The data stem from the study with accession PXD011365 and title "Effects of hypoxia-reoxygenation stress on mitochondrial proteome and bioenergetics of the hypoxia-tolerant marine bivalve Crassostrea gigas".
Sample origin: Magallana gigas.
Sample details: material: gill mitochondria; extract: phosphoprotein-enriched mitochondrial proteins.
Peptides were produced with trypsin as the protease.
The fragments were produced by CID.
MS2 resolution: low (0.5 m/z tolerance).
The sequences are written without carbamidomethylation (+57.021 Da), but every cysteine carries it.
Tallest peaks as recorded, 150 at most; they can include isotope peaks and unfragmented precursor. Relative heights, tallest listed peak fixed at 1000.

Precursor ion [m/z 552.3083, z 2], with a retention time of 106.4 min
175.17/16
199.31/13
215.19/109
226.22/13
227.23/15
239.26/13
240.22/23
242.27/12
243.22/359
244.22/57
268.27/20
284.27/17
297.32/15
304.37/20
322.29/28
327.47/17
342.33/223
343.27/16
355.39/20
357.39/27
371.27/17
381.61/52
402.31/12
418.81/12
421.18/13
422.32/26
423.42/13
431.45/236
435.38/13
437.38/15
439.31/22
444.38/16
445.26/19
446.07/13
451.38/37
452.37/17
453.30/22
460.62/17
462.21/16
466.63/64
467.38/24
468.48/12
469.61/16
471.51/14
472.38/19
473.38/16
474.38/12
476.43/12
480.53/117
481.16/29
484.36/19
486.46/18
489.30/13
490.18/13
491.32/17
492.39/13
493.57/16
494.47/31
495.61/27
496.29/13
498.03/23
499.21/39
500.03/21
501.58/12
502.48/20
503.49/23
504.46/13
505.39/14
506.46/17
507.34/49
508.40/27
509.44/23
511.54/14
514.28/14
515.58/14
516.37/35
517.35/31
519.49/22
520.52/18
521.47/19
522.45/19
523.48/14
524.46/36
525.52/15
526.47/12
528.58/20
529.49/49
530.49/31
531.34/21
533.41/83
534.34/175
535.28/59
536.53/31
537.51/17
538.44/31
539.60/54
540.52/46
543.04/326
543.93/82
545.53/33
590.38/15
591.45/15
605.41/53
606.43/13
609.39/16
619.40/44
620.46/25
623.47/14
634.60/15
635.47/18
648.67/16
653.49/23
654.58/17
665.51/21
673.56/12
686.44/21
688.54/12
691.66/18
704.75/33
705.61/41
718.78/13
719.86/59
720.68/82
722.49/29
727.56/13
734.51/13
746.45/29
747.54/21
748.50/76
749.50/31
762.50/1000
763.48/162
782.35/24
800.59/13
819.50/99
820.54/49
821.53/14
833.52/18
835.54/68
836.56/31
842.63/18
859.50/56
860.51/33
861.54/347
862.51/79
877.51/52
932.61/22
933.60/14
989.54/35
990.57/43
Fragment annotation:
304.37 → y2
451.38 → y3
665.51 → y5
762.50 → y6
861.54 → y7
431.45 → y7++
990.57 → y8
243.22 → b2
342.33 → b3
439.31 → b4
653.49 → b6
215.19 → a2
543.04 → precursor-H2O++
763.48 → y6 isotope
862.51 → y7 isotope
Match: IEVPTLFER, secure
Modifications: none
Formula: C51H82N12O15
Theoretical neutral mass: 1102.6023 Da
Matched intensity: 45%
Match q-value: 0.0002
Measured neutral mass: 1102.602 Da
Residues whose order the peaks leave open: T5-L6, E8-R9